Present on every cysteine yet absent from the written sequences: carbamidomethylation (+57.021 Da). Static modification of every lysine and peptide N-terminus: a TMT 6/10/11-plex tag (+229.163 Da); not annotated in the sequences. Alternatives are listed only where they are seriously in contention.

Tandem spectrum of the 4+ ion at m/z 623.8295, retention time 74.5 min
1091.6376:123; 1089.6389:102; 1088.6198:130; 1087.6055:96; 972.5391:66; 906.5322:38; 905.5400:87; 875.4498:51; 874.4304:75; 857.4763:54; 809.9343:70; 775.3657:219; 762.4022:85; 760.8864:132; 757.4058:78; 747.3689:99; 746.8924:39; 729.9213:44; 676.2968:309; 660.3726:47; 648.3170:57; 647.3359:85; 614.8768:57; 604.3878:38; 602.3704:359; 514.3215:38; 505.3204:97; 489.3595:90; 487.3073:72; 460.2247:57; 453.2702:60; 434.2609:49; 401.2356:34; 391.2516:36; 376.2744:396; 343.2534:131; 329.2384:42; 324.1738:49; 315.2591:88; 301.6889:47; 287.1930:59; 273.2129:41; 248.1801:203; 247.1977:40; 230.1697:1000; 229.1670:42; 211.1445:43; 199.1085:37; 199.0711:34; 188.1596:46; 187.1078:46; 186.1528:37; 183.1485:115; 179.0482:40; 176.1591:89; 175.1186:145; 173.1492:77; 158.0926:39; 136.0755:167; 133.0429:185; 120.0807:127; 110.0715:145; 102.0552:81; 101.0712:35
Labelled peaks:
| m/z | ion |
|---|---|
| 376.27 | y1 |
| 505.32 | y2 |
| 602.37 | y3 |
| 301.69 | y3^2+ |
| 762.40 | y4 |
| 972.54 | y6 |
| 729.92 | y8^2+ |
| 809.93 | y9^2+ |
| 460.22 | b2 |
| 676.30 | b4 |
| 775.37 | b5 |
| 874.43 | b6 |
| 760.89 | b9^2+ |
| 487.31 | y2-18 |
| 857.48 | y5-18 |
| 747.37 | a5 |
| 647.34 | int. CEK |
| 102.06 | E immonium |
| 133.04 | C(cam) immonium |
| 230.17 | whole tag |
Top candidate: DDSEVVCEKPICPEK 99%
Modifications: only the fixed ones; Molecular formula: C98[13C]12H181N22[15N]3O35S2; Precursor error: -0.7 ppm; Backbone bonds with an ion: 10 of 14; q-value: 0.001; From protein: VWFD domain-containing protein (F6WJD5); Species: Equus caballus; Neutral mass: 2491.289 Da; Residues whose order the peaks leave open: D1-D2, S3-E4, E8-K9, P10-I11

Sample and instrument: Sample origin: Equus caballus. Sample conditions: material: saliva; mixed conditions: acute abdominal disease and healthy horses with pooled internal standard. Protease: trypsin. Run on Q Exactive Plus.